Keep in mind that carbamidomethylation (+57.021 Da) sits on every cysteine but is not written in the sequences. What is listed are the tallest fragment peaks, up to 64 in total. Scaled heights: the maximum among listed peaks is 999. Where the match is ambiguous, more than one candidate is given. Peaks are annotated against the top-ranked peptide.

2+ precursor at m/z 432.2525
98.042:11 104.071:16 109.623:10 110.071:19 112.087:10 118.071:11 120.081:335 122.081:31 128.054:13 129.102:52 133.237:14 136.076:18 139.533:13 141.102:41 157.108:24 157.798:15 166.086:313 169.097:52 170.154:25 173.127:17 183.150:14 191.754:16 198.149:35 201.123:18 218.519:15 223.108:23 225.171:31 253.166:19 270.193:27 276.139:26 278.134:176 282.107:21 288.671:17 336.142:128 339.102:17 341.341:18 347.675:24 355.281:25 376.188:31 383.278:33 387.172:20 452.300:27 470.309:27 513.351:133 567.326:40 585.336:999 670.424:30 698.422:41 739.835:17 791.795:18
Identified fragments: 166.086: y1; 270.193: b2; 383.278: b3; 470.309: b4; 585.336: b5; 698.422: b6; 376.188: y3-H2O; 253.166: b2-NH3; 452.300: b4-H2O; 567.326: b5-H2O; 355.281: a3; 670.424: a6; 173.127: internal IS-CO; 201.123: internal IS; 112.087: Imm-R-NH3; 120.081: Imm-F
Sequence: RLISDLF [fairly high, 90%]; LRISDIF [very low, 10%]
PTMs: none | Molecular formula: C40H66N10O11 | Theoretical neutral mass: 862.4913 Da | Precursor mass error: -0.9 ppm | Share of listed intensity explained: 64% | Backbone bonds with an ion: 5 of 6 | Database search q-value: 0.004 | Source protein: HMG box domain-containing protein (swsn-3, Q9BL39) | Organism: Caenorhabditis elegans | Measured neutral mass: 862.490 Da | Termini: one end was not made by the enzyme | Stretches of unproven order: R1-L2

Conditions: organism=Caenorhabditis elegans. Meiotic nuclei isolated from young adults; anti-HA immunoprecipitation of SYP-4::HA, SDS-PAGE, in-gel trypsin or chymotrypsin digestion; nanoLC C18 (HSS T3) coupled to Orbitrap Fusion Lumos, positive mode, data-dependent MS/MS; Mascot search with phospho (STY). Sample details: strain: syp-4::ha(ie29); gfp::cosa-1(meIs8); genotype: HA-tagged SYP-4, GFP-tagged COSA-1; material: meiotic nuclei from germline; time: young adult (48 hours after L1); medium: peptone-enriched nematode growth medium with E. coli OP50; treatment: bait: anti-HA antibody (SYP-4::HA); extract: anti-HA immunoprecipitation, in-gel digestion. Digestion: chymotrypsin.